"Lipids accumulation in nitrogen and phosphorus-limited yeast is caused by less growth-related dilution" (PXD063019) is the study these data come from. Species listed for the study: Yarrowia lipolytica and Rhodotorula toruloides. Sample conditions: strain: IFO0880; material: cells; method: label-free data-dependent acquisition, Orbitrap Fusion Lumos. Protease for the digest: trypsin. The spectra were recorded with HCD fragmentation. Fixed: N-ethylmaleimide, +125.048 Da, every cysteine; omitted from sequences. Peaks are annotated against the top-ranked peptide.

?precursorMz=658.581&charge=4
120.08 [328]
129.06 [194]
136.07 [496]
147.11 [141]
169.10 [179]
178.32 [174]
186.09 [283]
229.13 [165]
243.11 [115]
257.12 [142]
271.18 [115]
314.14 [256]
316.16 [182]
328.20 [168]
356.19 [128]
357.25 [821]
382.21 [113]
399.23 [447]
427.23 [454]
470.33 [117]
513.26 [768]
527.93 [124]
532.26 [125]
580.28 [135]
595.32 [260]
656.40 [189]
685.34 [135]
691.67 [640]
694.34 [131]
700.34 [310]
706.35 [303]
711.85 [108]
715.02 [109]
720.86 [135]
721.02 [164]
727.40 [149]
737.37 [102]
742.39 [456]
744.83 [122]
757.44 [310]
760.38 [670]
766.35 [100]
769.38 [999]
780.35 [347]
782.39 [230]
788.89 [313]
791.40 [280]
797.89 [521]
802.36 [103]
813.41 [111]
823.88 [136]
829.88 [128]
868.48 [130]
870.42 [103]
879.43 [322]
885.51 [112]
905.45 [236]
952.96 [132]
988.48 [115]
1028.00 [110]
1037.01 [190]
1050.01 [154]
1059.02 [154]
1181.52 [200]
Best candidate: unknown
Observed mass: 2630.295 Da